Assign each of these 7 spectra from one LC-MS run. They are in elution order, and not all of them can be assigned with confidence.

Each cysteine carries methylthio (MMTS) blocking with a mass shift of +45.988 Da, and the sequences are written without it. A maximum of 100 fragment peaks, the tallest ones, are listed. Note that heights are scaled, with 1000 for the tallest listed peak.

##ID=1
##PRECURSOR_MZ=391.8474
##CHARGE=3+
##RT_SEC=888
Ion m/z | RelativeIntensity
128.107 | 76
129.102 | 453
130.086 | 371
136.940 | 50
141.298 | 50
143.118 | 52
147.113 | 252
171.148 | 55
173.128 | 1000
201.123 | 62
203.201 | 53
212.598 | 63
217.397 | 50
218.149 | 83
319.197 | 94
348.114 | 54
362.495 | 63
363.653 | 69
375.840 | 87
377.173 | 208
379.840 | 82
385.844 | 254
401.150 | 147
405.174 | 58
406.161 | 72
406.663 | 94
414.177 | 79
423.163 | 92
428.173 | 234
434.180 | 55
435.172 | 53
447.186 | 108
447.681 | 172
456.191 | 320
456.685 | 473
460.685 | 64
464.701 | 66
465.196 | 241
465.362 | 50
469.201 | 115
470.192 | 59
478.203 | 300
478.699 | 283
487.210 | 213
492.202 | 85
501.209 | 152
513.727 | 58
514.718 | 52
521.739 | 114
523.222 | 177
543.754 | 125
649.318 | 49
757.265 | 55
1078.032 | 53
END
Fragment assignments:
y1 +K 147.113
y2 +A 218.149
y3 +T 319.197
y8^2+ 487.210
y9^2+ +I 543.754
b2 +SI 201.123
b6^2+ 363.653
b7^2+ +E 428.173
b8^2+ +T 478.699
y1-H2O 129.102
y1-NH3 130.086
y8-H2O^2+ 478.203
a2 173.128
p-H2O^3+ 385.844
What it could be:
  SITKEEETAK with a calcium ion in place of two protons (+37.947 Da); the site is not settled, probability 90%

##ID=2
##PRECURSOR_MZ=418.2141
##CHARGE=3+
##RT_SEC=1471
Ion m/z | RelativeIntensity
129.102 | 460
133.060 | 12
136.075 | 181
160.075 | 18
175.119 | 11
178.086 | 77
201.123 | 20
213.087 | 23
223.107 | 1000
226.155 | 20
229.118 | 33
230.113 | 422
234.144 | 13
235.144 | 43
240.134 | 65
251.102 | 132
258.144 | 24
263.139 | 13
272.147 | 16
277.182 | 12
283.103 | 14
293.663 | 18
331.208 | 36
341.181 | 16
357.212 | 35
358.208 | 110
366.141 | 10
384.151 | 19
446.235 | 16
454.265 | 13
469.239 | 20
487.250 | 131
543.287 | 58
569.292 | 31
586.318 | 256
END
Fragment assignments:
y1 +R 175.119
y3 +VG 331.208
y4 +D 446.235
y5 +P 543.287
y5^2+ 272.147
b4 384.151
y5-H2O^2+ 263.139
b3-H2O 283.103
b4-H2O 366.141
What it could be:
  QGDT[-18.0106]PTKPDVGR, probability 20%
  QGD[-18.0106]TPTKPDVGR, probability 15%
The doubt is over which residue is modified.

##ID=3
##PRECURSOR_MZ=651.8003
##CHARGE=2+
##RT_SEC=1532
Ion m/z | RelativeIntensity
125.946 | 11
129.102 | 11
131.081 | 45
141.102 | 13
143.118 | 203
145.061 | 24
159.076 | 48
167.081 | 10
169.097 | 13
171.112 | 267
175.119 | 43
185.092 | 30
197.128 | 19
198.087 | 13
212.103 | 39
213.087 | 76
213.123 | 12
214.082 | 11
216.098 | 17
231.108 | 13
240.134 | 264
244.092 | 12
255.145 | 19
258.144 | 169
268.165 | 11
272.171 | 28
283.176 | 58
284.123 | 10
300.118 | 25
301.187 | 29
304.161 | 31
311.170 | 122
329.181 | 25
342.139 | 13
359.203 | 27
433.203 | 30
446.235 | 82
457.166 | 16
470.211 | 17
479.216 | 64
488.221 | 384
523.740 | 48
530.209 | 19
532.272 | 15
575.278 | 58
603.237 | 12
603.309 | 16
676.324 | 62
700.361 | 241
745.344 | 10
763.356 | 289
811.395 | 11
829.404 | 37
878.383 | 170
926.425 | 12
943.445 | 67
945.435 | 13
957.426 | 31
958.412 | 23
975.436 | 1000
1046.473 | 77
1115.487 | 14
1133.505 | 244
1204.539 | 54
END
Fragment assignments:
y1 +R 175.119
y2 +E 304.161
y3 +E 433.203
y4 +V 532.272
y5 +A 603.309
y6 +P 700.361
y7 +E 829.404
y8 +N 943.445
b2 +SG 145.061
b6 603.237
y7-H2O 811.395
y8-NH3 926.425
b3-H2O 214.082
b4-H2O 342.139
b5-NH3 457.166
What it could be:
  SGSQNEPAVEER, probability 90%
Explained intensity: 12%
Backbone bonds with an ion: 9 of 11

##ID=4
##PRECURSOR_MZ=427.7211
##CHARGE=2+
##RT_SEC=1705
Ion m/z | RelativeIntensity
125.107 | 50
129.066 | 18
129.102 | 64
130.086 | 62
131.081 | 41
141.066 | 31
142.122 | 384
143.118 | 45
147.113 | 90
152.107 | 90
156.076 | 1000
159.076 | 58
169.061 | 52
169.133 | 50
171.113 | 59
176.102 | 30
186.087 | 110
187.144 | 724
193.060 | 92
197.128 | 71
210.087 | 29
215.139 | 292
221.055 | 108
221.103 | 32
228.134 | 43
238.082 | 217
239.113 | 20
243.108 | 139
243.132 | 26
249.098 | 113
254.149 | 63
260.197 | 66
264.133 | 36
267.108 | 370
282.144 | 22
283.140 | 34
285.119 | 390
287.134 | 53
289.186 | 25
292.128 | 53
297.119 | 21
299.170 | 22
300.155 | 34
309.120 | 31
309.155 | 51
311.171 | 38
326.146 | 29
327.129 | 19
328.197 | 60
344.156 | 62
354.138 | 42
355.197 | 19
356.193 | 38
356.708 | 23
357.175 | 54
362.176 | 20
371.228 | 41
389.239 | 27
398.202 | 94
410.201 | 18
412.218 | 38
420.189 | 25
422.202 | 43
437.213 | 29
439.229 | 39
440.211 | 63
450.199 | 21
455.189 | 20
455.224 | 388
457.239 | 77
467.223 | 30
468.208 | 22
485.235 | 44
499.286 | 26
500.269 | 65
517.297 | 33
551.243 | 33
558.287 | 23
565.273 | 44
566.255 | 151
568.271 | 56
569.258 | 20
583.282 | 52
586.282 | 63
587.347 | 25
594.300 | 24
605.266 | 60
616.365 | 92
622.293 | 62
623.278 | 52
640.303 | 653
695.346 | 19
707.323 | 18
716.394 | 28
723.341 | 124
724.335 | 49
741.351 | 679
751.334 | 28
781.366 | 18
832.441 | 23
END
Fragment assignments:
y1 +H 156.076
y2 +E 285.119
y3 +L 398.202
y4 +G 455.224
y5 +Q 583.282
y6 +G 640.303
y7 +T 741.351
b2 +IT 215.139
b5 +GQG 457.239
y2-H2O 267.108
y4-H2O 437.213
y5-H2O 565.273
y5-NH3 566.255
y5-H2O^2+ 283.140
y6-H2O 622.293
y6-NH3 623.278
y7-H2O 723.341
y7-H2O^2+ 362.176
b2-H2O 197.128
b3-H2O 254.149
b5-H2O 439.229
b5-NH3 440.211
a2 187.144
internal TG-CO 131.081
internal TG-H2O 141.066
internal GL-CO 143.118
internal TG 159.076
internal GL 171.113
internal GQ 186.087
internal GQG 243.108
internal LE 243.132
internal GLE-H2O 282.144
internal TGQ 287.134
internal QGL 299.170
internal GLE 300.155
internal TGQG 344.156
internal GQGL 356.193
What it could be:
  ITGQGLEH, probability 99%
Explained intensity: 66%
Backbone bonds with an ion: 7 of 7

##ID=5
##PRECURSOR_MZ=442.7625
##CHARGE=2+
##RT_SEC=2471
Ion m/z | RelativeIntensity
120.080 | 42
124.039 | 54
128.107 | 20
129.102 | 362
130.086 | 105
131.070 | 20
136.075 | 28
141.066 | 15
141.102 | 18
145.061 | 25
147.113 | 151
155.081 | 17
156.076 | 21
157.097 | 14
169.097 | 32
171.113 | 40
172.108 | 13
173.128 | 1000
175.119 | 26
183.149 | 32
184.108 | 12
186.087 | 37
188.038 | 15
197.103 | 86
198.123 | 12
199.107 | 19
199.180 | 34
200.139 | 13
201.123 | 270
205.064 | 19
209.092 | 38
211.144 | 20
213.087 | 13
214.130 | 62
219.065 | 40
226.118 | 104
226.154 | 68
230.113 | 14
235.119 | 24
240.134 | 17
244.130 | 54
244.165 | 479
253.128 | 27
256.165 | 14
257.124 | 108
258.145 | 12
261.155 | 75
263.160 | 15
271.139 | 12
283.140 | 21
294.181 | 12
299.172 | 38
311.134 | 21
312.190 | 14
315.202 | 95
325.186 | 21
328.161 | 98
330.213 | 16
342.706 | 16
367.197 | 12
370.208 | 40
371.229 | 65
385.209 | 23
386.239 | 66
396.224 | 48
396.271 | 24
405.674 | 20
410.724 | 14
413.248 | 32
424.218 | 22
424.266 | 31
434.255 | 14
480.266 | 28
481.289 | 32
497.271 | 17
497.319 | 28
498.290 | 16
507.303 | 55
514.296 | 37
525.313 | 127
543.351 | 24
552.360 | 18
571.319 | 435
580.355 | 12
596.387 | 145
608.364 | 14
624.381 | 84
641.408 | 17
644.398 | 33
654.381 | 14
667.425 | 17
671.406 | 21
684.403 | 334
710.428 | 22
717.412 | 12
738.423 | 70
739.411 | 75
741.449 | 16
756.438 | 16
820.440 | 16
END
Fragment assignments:
y1 +K 147.113
y2 +P 244.165
y3 +A 315.202
y4 +A 386.239
y5 +Q 514.296
y6 +G 571.319
y7 +I 684.403
y7^2+ 342.706
b2 +SL 201.123
b4 +IG 371.229
y1-H2O 129.102
y1-NH3 130.086
y2-H2O 226.154
y5-NH3 497.271
a2 173.128
internal AP-CO 141.102
internal AP 169.097
internal IG 171.113
internal GQ 186.087
internal AAP 240.134
internal GQA 257.124
internal QAA 271.139
internal IGQ 299.172
internal GQAA 328.161
internal IGQA 370.208
What it could be:
  SLIGQAAPK, probability 99%
Explained intensity: 63%
Backbone bonds with an ion: 7 of 8
Protein match: Nop domain-containing protein (AXG93_3105s1200, A0A176WKQ4)
Organism: Marchantia polymorpha

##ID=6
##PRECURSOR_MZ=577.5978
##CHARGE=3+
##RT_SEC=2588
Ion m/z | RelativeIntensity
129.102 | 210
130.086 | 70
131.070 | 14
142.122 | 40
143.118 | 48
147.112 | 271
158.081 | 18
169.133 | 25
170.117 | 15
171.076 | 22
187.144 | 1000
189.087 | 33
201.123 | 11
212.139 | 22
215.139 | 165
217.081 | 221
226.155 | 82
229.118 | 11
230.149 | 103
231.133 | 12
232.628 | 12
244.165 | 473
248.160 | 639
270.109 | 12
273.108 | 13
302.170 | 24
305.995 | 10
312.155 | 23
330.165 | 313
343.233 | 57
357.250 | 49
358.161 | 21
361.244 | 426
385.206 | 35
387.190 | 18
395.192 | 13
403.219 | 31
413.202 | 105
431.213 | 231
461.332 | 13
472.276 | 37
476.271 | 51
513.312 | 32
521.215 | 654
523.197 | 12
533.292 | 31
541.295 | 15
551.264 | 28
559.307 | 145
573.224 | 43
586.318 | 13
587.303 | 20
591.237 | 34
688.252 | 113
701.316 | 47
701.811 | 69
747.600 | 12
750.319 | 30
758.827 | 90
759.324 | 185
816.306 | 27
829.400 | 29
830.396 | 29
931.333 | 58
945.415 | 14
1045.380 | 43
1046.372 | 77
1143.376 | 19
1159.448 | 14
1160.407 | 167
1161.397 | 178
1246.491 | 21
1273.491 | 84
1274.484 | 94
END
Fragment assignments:
y1 +K 147.112
y2 +P 244.165
y3 +L 357.250
y4 +D 472.276
y5 +N 586.318
y8 +GAD 829.400
y13^2+ 701.316
y14^2+ +D 758.827
b2 +TI 215.139
b3 +D 330.165
b4 +G 387.190
y1-H2O 129.102
y1-NH3 130.086
y2-H2O 226.155
y14-NH3^2+ 750.319
b3-H2O 312.155
a2 187.144
a3 302.170
y13^2+ isotope 701.811
y8 isotope 830.396
What it could be:
  TIDGEDRN[+0.9840]GADNDLPK, probability 85%
  TIDGEDRNGADN[+0.9840]DLPK, probability 10%
The doubt is over which residue is modified.
Explained intensity: 41%
Backbone bonds with an ion: 9 of 15

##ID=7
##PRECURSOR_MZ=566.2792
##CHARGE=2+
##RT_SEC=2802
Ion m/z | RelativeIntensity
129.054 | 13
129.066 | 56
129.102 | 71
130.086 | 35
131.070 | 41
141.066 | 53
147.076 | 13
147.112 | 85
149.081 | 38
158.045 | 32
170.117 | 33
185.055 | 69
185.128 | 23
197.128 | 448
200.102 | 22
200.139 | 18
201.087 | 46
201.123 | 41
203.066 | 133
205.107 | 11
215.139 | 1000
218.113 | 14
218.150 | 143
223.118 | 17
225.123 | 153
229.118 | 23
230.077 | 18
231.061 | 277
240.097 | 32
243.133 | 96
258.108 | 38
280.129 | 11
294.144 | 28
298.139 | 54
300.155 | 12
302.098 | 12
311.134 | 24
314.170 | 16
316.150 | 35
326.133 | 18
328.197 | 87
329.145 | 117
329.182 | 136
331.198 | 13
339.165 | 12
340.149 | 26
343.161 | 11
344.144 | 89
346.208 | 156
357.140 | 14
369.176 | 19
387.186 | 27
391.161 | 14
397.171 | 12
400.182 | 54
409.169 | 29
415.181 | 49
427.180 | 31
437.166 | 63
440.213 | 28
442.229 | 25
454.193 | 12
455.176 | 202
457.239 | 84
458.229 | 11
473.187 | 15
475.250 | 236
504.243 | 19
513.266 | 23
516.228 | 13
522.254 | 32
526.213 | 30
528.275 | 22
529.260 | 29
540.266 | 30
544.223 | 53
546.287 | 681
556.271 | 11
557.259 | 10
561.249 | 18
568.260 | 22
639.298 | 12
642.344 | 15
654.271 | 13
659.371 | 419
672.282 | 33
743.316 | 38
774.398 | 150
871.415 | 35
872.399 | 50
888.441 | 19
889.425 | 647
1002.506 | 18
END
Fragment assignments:
y1 +K 147.112
y2 +A 218.150
y3 +Q 346.208
y4 +E 475.250
y5 +A 546.287
y6 +I 659.371
y7 +D 774.398
y8 +N[+0.9840] 889.425
y9 +L 1002.506
b2 +EL 243.133
b4 +N[+0.9840]D 473.187
y1-H2O 129.102
y1-NH3 130.086
y2-H2O 200.139
y2-NH3 201.123
y3-H2O 328.197
y3-NH3 329.182
y4-H2O 457.239
y5-H2O 528.275
y5-NH3 529.260
y6-NH3 642.344
y8-H2O 871.415
y8-NH3 872.399
b2-H2O 225.123
b3-H2O 340.149
b4-H2O 455.176
b5-H2O 568.260
b6-H2O 639.298
a2 215.139
internal IA 185.128
internal QA 200.102
internal AE 201.087
internal N[+0.9840]D-CO 203.066
internal LN[+0.9840] 229.118
internal N[+0.9840]D 231.061
internal EQ-H2O 240.097
internal EQ 258.108
internal DIA 300.155
internal AEQ-H2O 311.134
internal IAE 314.170
internal AEQ 329.145
internal LN[+0.9840]D 344.144
internal AEQA 400.182
internal N[+0.9840]DIA 415.181
internal IAEQ 442.229
What it could be:
  ELN[+0.9840]DIAEQAK, probability 99%
Explained intensity: 77%
Backbone bonds with an ion: 9 of 9

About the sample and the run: The sample under study is from Marchantia polymorpha. The digesting enzyme was trypsin. Precursors were fragmented using HCD; instrument: Orbitrap Exploris 480.